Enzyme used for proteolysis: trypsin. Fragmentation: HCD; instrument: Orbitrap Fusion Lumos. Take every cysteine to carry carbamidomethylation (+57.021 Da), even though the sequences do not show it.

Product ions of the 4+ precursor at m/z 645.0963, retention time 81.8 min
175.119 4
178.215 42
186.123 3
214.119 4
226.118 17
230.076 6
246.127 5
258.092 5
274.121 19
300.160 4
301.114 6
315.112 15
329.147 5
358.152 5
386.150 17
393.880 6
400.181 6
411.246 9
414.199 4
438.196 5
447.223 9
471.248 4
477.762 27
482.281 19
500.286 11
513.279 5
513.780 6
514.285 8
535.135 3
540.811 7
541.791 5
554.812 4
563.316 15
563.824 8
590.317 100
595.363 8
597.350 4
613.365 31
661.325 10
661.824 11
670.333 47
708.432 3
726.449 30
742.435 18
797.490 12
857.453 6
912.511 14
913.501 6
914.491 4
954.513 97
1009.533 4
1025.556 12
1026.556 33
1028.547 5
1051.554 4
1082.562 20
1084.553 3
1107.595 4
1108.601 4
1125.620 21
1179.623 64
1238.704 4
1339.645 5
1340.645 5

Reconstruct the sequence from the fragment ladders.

The precursor is at m/z 645.0963, its charge is 4+, and its neutral mass is 2576.356 Da.

y series, read from the C-terminus, beginning at water plus a proton (19.018):
y1 175.119: +156.101 = R
y3 411.246: +236.127 = a gap (could be H + V, in either order)
y4 482.281: +71.035 = A
y5 595.363: +113.082 = L/I
y6 742.435: +147.072 = F
y7 857.453: +115.018 = D
y8 954.513: +97.060 = P
y9 1025.556: +71.043 = A
y10 1082.562: +57.006 = G
y11 1179.623: +97.061 = P
y12 1339.645: +160.022 = C(+57.02)
From: last y ion; to: whole peptide (MH+); difference: 1237.72 = a gap of unknown composition

Start at 1.007 (a proton) and follow the b series from the N-terminus:
b? 500.286: +499.279 = a gap of unknown composition
b? 613.365: +113.079 = L/I
b? 726.449: +113.084 = L/I
b? 797.490: +71.041 = A
b? 912.511: +115.021 = D
b? 1026.556: +114.045 = N
b? 1125.620: +99.064 = V
b? 1238.704: +113.084 = L/I

Together the steps give {499.279}LLADNVLCPGAPDFLA{236.127}R, with each open stretch written as its mass. Mass does not tell L from I, so L stands for either.

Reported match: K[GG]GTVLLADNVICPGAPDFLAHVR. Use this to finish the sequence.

- K[GG]GTV: calculated 499.275, observed 499.279
- HV: calculated 236.127, observed 236.127
Its calculated mass is 2576.353 Da, and the precursor gives 2576.356.

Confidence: very strong, 99%
Peak identities: y1+ (175.119), y3+ (411.246), y4+ (482.281), y5+ (595.363), y6+ (742.435), y7+ (857.453), y8+ (954.513), y8++ (477.762), y9+ (1025.556), y9++ (513.279), y10+ (1082.562), y10++ (541.791), y11+ (1179.623), y11++ (590.317), y11+++ (393.880), y12+ (1339.645), y12++ (670.333), y12+++ (447.223), b4+ (500.286), b5+ (613.365), b6+ (726.449), b7+ (797.490), b8+ (912.511), b9+ (1026.556), b9++ (513.780), b10+ (1125.620), b10++ (563.316), b11+ (1238.704), y12-H2O++ (661.325), y12-NH3++ (661.824), b6-H2O+ (708.432), b9-NH3+ (1009.533), b10-NH3+ (1108.601), internal NV-CO (186.123), internal NV (214.119), internal PGA (226.118), internal DN (230.076), internal IC-CO (246.127), internal CP (258.092), internal IC (274.121), internal ADN (301.114), internal CPG (315.112), internal DNV (329.147), internal CPGA (386.150), internal ADNV (400.181), internal LADN (414.199), internal PGAPD (438.196), b9++ isotope (514.285), y12+ isotope (1340.645)